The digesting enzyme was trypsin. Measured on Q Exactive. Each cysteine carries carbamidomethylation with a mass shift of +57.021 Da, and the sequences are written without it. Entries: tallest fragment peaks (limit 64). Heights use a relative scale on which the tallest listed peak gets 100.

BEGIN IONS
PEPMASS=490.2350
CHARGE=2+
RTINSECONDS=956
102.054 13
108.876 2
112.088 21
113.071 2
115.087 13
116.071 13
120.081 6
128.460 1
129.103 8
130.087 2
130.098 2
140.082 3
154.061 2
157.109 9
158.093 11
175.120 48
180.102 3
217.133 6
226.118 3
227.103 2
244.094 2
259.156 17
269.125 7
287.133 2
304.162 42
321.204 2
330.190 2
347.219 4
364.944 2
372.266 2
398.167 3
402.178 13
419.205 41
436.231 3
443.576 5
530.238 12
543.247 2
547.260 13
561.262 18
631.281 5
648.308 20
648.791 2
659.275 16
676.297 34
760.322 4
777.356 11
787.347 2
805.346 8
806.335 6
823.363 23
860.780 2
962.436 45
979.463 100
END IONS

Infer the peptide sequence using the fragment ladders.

Taking the precursor at m/z 490.2350 with its charge of 2+, we get a neutral mass of 978.455 Da.

y ladder from the C-terminus, baseline water + proton = 19.018:
y1 175.120: +156.102 = R
y2 304.162: +129.042 = E
y4 561.262: +257.100 = a gap (could be A + W, or C(+57.02) + P, or E + Q, in either order)
y6 823.363: +262.101 = a gap (could be D + F, in either order)
Taking the last y ion from MH+ leaves 156.10 = R

With a proton (1.007) as the starting point, the b ladder from the N-terminus reads:
b 419.205: +418.198 = an unassigned stretch
b 547.260: +128.055 = Q
b 676.297: +129.037 = E
b 805.346: +129.049 = E
Last b -> MH+ - H2O (whole peptide): 156.11 = R

Combined: R{262.101}QEER. These steps give only the mass of each gap.

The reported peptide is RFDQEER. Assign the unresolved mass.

Gap 262.101 -> FD (262.095)
Calculated mass 978.452 Da; observed 978.455 Da.

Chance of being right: 0.99
Peak annotations: 102.054 = E immonium; 112.088 = R-NH3 immonium; 120.081 = F immonium; 157.109 = y_1-H2O; 158.093 = y_1-NH3; 175.120 = y_1; 244.094 = internal DQ; 287.133 = y_2-NH3; 304.162 = y_2; 402.178 = b_3-NH3; 419.205 = b_3; 530.238 = b_4-NH3; 543.247 = y_4-H2O; 547.260 = b_4; 561.262 = y_4; 648.308 = a_5; 659.275 = b_5-NH3; 676.297 = b_5; 777.356 = a_6; 787.347 = b_6-H2O; 805.346 = b_6; 806.335 = y_6-NH3; 823.363 = y_6; 979.463 = parent